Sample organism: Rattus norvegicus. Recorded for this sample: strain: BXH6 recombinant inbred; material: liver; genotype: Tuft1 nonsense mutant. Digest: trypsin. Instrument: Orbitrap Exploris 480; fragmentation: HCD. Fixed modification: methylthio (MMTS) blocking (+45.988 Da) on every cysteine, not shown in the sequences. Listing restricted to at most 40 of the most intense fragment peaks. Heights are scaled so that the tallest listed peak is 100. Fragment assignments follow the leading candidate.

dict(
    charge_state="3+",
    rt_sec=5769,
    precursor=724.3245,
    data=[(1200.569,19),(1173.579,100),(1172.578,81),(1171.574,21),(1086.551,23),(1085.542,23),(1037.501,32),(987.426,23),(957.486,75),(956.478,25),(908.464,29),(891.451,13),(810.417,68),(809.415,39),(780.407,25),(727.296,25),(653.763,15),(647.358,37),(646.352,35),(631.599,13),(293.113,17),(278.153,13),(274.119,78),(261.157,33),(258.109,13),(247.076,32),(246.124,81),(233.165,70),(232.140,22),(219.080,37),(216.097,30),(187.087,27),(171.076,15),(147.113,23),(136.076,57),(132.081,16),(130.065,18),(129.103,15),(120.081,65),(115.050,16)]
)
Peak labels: 147.113 (y1); 987.426 (y8); 653.763 (y11²⁺); 727.296 (y12²⁺); 261.157 (b2); 129.103 (y1-H2O); 233.165 (a2); 120.081 (Imm-F)
Best candidate: FIQESIFGLCPHM[Oxidation]TEDNK
How sure: 0.90
Mass error: -0.8 ppm
Intensity explained: 19%
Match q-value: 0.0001
Protein's organism: Rattus norvegicus
Precursor neutral mass: 2169.952 Da
Order not shown by the fragments: F1-I2, Q3-I6, G8-C10, P11-N17